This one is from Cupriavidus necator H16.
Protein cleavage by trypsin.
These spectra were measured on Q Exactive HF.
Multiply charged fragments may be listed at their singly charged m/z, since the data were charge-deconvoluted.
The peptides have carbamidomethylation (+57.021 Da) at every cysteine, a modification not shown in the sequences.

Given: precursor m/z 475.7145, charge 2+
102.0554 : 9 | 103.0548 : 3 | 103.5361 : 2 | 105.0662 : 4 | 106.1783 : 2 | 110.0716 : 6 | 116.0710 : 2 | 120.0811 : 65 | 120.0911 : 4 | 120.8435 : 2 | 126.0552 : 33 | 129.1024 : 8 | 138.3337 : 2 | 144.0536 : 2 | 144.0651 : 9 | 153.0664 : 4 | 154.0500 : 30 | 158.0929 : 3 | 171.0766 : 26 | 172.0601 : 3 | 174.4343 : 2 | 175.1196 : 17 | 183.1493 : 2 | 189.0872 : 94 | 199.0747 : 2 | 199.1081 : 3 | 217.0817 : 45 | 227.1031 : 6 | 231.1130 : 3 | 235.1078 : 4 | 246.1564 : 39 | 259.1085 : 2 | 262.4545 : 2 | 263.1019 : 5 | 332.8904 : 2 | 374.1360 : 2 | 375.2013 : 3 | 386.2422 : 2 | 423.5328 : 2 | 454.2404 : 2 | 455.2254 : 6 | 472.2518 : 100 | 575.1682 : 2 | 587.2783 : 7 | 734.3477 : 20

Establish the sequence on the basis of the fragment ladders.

A neutral mass of 949.414 Da follows from the precursor at m/z 475.7145 with charge 2+.

We read the y series from the C-terminus, starting from water plus a proton (19.018):
y1 175.1196: +156.1018 = R
y2 246.1564: +71.0368 = A
y3 375.2013: +129.0449 = E
y4 472.2518: +97.0505 = P
y5 587.2783: +115.0265 = D
y6 734.3477: +147.0694 = F
Step from the last y ion to MH+: 216.07 = possibly D + T, or E + S (order not shown)

Partial sequence: [gap 216.07]FDPEAR.

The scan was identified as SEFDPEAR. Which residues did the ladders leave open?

216.07 = SE (calculated 216.075)
Whole peptide: calculated 949.414 Da, measured 949.414.

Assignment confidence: 0.99
Peak labels:
m/z 175.1196: y1+
m/z 246.1564: y2+
m/z 375.2013: y3+
m/z 472.2518: y4+
m/z 587.2783: y5+
m/z 734.3477: y6+
m/z 217.0817: b2+
m/z 158.0929: y1-NH3+
m/z 454.2404: y4-H2O+
m/z 455.2254: y4-NH3+
m/z 199.0747: b2-H2O+
m/z 189.0872: a2+
m/z 199.1081: int PE-CO
m/z 227.1031: int PE
m/z 235.1078: int FD-CO
m/z 263.1019: int FD
m/z 102.0554: immonium E
m/z 120.0811: immonium F